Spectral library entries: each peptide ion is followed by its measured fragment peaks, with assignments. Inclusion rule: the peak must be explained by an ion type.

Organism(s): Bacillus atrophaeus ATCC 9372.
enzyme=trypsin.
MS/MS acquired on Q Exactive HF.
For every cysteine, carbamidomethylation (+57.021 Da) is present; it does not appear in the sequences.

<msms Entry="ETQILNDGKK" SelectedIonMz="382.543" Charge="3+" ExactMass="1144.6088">
<mass>84.045 84.081 86.097 101.071 129.102 147.113 213.087 332.228 337.695 341.145 447.253 449.750 561.296 674.381</mass>
<ab>28 28 100 16 23 10 11 11 13 11 15 14 35 22</ab>
<label>"imm E-H2O" "imm K-NH3" "imm L/I" "imm Q" "y1-H2O" "y1" "b2-H2O" "y3" "y6^2+" "b3-H2O" "y4" "y8-NH3^2+" "y5" "y6"</label>
</msms>
Confidence in the match: 0.99